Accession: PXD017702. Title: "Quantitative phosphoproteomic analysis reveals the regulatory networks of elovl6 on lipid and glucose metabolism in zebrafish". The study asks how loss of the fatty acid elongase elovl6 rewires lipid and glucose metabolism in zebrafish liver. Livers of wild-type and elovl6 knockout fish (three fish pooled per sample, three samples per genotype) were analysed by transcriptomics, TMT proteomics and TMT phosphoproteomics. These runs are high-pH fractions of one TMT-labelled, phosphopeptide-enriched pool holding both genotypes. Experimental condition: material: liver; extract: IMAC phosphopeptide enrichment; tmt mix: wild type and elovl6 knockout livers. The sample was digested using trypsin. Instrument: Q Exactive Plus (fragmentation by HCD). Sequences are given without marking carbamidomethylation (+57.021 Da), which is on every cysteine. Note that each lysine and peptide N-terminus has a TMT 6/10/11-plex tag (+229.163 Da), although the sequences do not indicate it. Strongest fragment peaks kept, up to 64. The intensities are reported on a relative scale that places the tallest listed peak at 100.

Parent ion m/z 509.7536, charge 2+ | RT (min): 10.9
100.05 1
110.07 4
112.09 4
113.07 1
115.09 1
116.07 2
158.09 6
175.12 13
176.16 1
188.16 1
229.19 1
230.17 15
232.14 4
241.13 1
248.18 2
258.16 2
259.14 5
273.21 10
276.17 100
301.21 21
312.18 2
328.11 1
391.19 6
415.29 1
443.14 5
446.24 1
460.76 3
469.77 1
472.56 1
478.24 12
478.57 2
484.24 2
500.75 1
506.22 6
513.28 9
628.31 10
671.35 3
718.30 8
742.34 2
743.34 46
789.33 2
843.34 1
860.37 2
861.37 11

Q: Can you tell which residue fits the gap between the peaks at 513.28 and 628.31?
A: Measured gap 115.03 versus residue mass 115.03: a match to aspartate (D).

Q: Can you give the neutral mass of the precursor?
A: The expression (m/z − 1.00728) × 2 evaluates to 1017.493 Da.

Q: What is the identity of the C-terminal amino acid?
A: Residue: arginine (R).

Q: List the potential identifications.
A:
1) APDDDTR (confidence 0.98)

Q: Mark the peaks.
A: 112.09 is Imm-R-NH3, 158.09 is y1-NH3, 175.12 is y1, 230.17 is whole tag, 258.16 is y2-H2O, 259.14 is y2-NH3, 273.21 is a1, 276.17 is y2, 301.21 is b1, 328.11 is int(PDD), 391.19 is y3, 443.14 is int(PDDD), 500.75 is parent-H2O 2+, 506.22 is y4, 513.28 is b3, 628.31 is b4, 718.30 is y6, 743.34 is b5

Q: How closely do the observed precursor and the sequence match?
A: Compared with the calculated m/z (509.7538), the error amounts to -0.3 ppm.

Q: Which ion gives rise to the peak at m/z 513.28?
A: The peak at m/z 513.28 is b3: the first 3 residues (APD), charge 1+.